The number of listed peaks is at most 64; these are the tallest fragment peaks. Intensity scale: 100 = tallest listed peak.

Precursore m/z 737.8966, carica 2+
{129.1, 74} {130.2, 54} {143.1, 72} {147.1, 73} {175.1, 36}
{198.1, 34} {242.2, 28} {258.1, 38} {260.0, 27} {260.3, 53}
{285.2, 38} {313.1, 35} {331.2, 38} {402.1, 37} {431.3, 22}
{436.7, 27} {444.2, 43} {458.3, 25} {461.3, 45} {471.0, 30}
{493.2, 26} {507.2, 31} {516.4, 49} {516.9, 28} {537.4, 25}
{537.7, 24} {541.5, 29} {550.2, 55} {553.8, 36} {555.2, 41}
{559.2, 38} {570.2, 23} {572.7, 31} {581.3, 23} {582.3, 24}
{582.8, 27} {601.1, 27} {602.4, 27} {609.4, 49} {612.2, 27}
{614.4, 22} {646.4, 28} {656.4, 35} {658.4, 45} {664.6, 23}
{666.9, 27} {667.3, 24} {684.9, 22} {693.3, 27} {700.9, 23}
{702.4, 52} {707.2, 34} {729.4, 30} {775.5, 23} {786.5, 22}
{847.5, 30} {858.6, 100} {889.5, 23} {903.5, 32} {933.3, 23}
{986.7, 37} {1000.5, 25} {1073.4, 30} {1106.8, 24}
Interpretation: AADGSSKGTQQLALK
Confidence: almost certain
Also possible: none close
Elemental formula: C61H107N19O23; Intensity explained: 42%; Bonds covered: 12 of 14; Source protein: Large ribosomal subunit protein uL4c (CHLRE_11g479500v5, Q84U22); Location: 35-49; Protein's organism: Chlamydomonas reinhardtii
Fragment assignments: y1-H2O 129.1, b2 143.1, y1 147.1, y2-H2O 242.2, b3 258.1, y2 260.3, y3-H2O 313.1, y3 331.2, b5 402.1, y4 444.2, b6-H2O 471.0, b11++ 516.4, y10++ 537.4, y12++ 609.4, y13++ 666.9, y14++ 702.4, b9 775.5, y8 858.6, b10 903.5, y9 986.7, y10 1073.4

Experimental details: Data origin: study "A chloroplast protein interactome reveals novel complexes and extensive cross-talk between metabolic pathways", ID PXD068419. The analysed material came from Chlamydomonas reinhardtii. Experimental condition: material: cells; genotype: expressing Venus-3xFLAG-tagged chloroplast protein; treatment: anti-FLAG affinity purification; medium: TP medium, air bubbling, 150 umol photons m-2 s-1 light; extract: FLAG pull-down eluate, in-gel tryptic digest. The proteins had been digested by trypsin. Instrument: Orbitrap Fusion Lumos. Fragment masses are of low resolution, good to about 0.5 m/z.